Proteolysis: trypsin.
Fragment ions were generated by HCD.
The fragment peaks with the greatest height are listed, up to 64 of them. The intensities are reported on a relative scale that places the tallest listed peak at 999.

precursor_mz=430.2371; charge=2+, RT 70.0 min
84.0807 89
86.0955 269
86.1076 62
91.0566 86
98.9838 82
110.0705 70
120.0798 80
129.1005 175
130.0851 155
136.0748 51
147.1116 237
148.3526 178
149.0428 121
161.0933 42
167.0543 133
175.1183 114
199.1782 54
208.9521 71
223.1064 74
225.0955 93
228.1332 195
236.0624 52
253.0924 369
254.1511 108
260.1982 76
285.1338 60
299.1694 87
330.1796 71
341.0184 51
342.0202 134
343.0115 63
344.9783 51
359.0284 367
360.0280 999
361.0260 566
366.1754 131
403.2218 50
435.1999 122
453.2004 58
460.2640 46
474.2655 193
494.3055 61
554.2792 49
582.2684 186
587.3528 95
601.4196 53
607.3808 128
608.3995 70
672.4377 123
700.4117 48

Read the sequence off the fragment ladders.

Precursor m/z 430.2371 at 2+ works out to 858.460 Da neutral mass.

y series, read from the C-terminus, starting from water plus a proton (19.018):
y1 147.1116: +128.0938 = K
y2 260.1982: +113.0866 = L/I
y4 494.3055: +234.1073 = perhaps A + Y, or F + S, or H + P (order unknown)
y5 607.3808: +113.0753 = L/I
Remainder from the last y ion to MH+: 252.09 = perhaps D + H (order unknown)

b ions: N-terminus first, starting mass one proton (1.007):
b2 253.0924: +252.0851 = perhaps D + H (order unknown)
b3 366.1754: +113.0830 = L/I
b4 453.2004: +87.0250 = S
Last b ion to MH+ minus water: 388.26 = an unread stretch

Across the two ladders, b 453.2004 to the complement of y 260.1982: 147.08 = F

Together the steps give <gap 252.0851>LSFLK, with each open stretch written as its mass. L is written for L/I.

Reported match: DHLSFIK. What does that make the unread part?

The gap of 252.0851 is DH, calculated 252.086.
Total: 858.460 Da calculated, 858.460 Da from the precursor.

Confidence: almost certain, 98%
Matched peaks: {"y1": 147.1116, "y2": 260.1982, "y4": 494.3055, "y5": 607.3808, "b2": 253.0924, "b3": 366.1754, "b4": 453.2004, "y1-H2O": 129.1005, "y1-NH3": 130.0851, "b4-H2O": 435.1999, "b5-H2O": 582.2684, "a2": 225.0955, "Imm-K-NH3": 84.0807, "Imm-L/I": 86.0955, "Imm-H": 110.0705, "Imm-F": 120.0798}